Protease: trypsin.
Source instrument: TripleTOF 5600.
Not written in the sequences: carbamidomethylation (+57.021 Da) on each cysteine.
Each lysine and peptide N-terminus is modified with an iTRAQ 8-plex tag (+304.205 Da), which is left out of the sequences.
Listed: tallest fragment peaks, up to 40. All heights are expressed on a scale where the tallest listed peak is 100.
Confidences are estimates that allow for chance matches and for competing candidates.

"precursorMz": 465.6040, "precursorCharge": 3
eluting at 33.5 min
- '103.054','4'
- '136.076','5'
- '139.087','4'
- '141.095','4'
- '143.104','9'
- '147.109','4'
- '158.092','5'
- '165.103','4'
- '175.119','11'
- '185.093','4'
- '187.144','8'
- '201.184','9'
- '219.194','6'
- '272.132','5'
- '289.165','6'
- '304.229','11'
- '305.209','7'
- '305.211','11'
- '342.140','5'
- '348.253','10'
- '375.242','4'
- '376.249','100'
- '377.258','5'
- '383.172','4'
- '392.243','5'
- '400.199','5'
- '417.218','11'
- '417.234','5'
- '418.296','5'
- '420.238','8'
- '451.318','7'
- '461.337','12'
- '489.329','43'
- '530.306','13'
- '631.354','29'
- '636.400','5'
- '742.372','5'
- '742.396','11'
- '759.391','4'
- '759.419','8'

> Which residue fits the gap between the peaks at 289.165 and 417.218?
Gap of 128.053 observed, consistent with residue mass 128.059 for glutamine (Q).

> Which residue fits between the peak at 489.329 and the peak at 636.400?
They sit 147.071 apart, and that matches phenylalanine (F) (residue mass 147.068).

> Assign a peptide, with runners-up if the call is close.
AIFQTIQNR (0.99)

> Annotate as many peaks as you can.
y1 +R 175.119
y2 +N 289.165
y3 +Q 417.218
y4 +I 530.306
y5 +T 631.354
y6 +Q 759.419
b1 +A 376.249
b2 +I 489.329
b3 +F 636.400
y1-NH3 158.092
y2-NH3 272.132
y3-NH3 400.199
y6-NH3 742.396
a1 348.253
a2 461.337
intact tag 305.211

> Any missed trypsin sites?
It has none.